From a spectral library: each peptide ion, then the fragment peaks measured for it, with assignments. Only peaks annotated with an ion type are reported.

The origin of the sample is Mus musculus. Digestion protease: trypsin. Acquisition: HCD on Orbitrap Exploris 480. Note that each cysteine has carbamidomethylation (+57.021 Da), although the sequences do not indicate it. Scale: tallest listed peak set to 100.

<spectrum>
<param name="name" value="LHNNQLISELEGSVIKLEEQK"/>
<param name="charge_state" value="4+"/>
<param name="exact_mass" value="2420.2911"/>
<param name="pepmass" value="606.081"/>
<mz>110.071 129.102 130.086 147.113 173.128 189.087 201.123 215.138 217.082 240.120 243.132 251.150 257.161 258.143 275.170 295.637 304.150 312.153 330.166 352.179 357.153 360.690 365.193 386.205 404.212 459.211 479.233 533.255 565.826 590.265 621.342 630.346 646.338 686.887 703.353 720.377 742.394 751.410 774.433 794.923 887.516 986.588 1073.619 1130.640 1259.686</mz>
<relInt>15.2 40.0 12.3 25.5 20.6 32.0 17.5 26.2 68.0 17.0 22.6 33.9 15.9 21.1 15.9 22.0 43.0 20.3 32.5 10.4 12.6 19.8 12.0 14.5 10.7 9.5 21.7 19.9 30.0 19.8 14.0 34.0 29.7 52.5 23.6 100.0 12.9 17.7 45.1 65.6 39.5 12.8 14.6 46.5 30.2</relInt>
<assignment>"Imm-H" "y1-H2O" "y1-NH3" "y1" "internal IS-CO" "internal SE-CO" "internal IS" "internal EL-CO" "internal SE" "b4^2+" "internal EL" "b2" "y2-H2O" "y2-NH3" "y2" "b5-NH3^2+" "b5^2+" "internal ISE-H2O" "internal ISE" "b6-NH3^2+" "internal NNQ" "b6^2+" "b3" "y3-H2O" "y3" "internal SELE" "b4" "y4" "y10^2+" "b5-NH3" "y11-H2O^2+" "y11^2+" "y5" "y12^2+" "b6-NH3" "b6" "y13-H2O^2+" "y13^2+" "y6" "y14^2+" "y7" "y8" "y9" "y10" "y11"</assignment>
</spectrum>
Confidence: 99%

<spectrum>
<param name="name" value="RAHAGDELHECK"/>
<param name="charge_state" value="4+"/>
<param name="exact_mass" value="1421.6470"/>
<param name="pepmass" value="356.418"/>
<mz>110.071 112.087 129.102 130.086 147.113 183.105 200.151 228.146 247.138 287.127 304.649 307.143 365.205 369.174 418.173 494.218 573.246 608.295 737.329 850.400</mz>
<relInt>100.0 6.3 25.5 6.0 10.3 19.9 6.7 14.2 4.3 9.6 26.6 12.5 16.3 12.9 8.5 6.1 13.3 6.3 11.6 5.0</relInt>
<assignment>"Imm-H" "Imm-R-NH3" "y1-H2O" "y1-NH3" "y1" "b3^2+" "a2" "b2" "b5^2+" "y4^2+" "b6^2+" "y2" "b3" "b7^2+" "y3-H2O" "y8^2+" "y4" "b6" "b7" "b8"</assignment>
</spectrum>
Confidence: 99%

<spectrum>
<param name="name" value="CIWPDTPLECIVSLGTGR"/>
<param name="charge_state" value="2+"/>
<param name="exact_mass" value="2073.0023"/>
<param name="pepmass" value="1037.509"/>
<mz>133.043 159.091 175.119 183.112 183.148 185.092 201.123 211.144 213.087 246.127 258.144 274.122 314.134 390.209 399.166 460.200 500.214 503.298 590.327 651.346 689.397 692.866 802.484 807.915 808.416 900.949 901.451 962.507 1091.548 1204.619 1301.687 1402.739 1517.769 1596.801 1597.799 1614.820</mz>
<relInt>5.6 26.8 8.7 7.1 4.2 4.3 5.1 4.4 12.5 100.0 7.2 78.1 14.4 15.4 4.7 26.9 9.3 6.5 21.2 8.9 12.5 6.2 5.8 7.3 8.3 10.2 13.0 19.1 14.4 6.1 59.7 21.2 8.9 4.2 4.5 73.0</relInt>
<assignment>"a1" "Imm-W" "y1" "internal SL-H2O" "internal PL-CO" "internal PD-CO" "internal SL" "internal PL" "internal PD" "a2" "internal SLG" "b2" "internal PDT" "y4" "internal WPD" "b3" "internal WPDT" "y5" "y6" "y12^2+" "y7" "y13-H2O^2+" "y8" "y15^2+" "y15^2+ iso1" "y16^2+" "y16^2+ iso1" "y9" "y10" "y11" "y12" "y13" "y14" "y15-H2O" "y15-NH3" "y15"</assignment>
</spectrum>
Confidence: 99%